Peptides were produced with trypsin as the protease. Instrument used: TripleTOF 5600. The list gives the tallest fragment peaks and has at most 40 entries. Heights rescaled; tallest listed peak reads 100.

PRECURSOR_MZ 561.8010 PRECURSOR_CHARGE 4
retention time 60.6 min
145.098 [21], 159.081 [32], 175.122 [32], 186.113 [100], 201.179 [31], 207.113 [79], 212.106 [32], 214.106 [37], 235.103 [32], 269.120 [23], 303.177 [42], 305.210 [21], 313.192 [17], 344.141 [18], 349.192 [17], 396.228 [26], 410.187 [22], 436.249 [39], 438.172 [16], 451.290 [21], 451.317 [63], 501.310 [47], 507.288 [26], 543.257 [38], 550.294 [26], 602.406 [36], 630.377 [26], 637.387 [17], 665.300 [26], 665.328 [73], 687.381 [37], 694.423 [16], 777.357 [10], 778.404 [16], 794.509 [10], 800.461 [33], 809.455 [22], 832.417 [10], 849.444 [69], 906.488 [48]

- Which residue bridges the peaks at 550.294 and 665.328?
  Delta = 115.034; match: aspartate (D) (residue mass 115.027).

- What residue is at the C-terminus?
  Arginine, written R.

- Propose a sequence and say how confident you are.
  [iTRAQ8plex]-MNDIAPNLASLIGEVVGAR
Confidence in the match: 99%
Not ruled out: none

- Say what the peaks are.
  665.328,b3
849.444,b5
501.310,y5
303.177,y3
436.249,b1
687.381,y7
800.461,y8
175.122,y1
550.294,b2
305.210,intact tag
778.404,b4
832.417,b5-NH3

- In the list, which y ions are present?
  y1, y3, y5, y7 and y8.

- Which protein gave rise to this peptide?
  Nucleolar protein 56 (Ahy_B05g075329, A0A444Z111), residues 310 to 328; it is shared, with other genes numbering 2.

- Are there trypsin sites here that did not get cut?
  None.

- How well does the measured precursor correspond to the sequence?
  The error is -22.3 ppm, given a calculated m/z of 561.8135.